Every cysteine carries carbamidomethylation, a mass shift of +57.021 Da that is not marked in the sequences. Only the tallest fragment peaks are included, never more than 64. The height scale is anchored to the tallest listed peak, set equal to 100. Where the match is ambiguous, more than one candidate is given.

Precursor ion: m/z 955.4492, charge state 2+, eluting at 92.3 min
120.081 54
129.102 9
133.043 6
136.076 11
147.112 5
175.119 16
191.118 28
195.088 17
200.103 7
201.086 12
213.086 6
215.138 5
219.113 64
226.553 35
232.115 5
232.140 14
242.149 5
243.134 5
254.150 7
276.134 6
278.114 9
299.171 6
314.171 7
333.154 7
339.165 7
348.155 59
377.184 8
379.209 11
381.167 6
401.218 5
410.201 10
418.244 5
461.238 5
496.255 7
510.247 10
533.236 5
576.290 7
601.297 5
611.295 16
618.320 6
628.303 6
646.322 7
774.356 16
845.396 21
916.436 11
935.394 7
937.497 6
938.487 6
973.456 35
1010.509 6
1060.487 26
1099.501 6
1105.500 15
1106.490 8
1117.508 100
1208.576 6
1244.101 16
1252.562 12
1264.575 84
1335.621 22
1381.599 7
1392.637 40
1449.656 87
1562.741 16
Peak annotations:
120.081	Imm-F
136.076	Imm-Y
175.119	y1
191.118	a2
200.103	int GAA
201.086	int AE
215.138	int EL-CO
219.113	b2
232.140	y2
243.134	int EL
276.134	int GAF
299.171	int LGGA
314.171	int AEL
333.154	int GGAF
348.155	b3
379.209	y3
461.238	b4
510.247	y4
611.295	y5
618.320	a7
628.303	b7-H2O
646.322	b7
774.356	y6
845.396	y7
916.436	y8
973.456	y9
1060.487	y10
1099.501	y11-H2O
1117.508	y11
1264.575	y12
1335.621	y13
1392.637	y14
1449.656	y15
1562.741	y16
Assignment: FAELGGAFGSGAAYTMFGR
Confidence: 99%
Molecular formula: C87H124N22O25S
Calculated monoisotopic mass: 1908.8829 Da
Mass error: +0.5 ppm
Cleavages seen: 17 of 18
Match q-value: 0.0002
Protein: Protein-export membrane protein SecG (Ferpe_1921, H9UEM7)
Position in protein: 28-46

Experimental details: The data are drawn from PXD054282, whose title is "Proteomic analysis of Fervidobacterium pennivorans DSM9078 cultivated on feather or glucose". Organism(s): Fervidobacterium pennivorans DSM 9078. Proteins were subjected to digestion with trypsin. Measured on Orbitrap Exploris 480.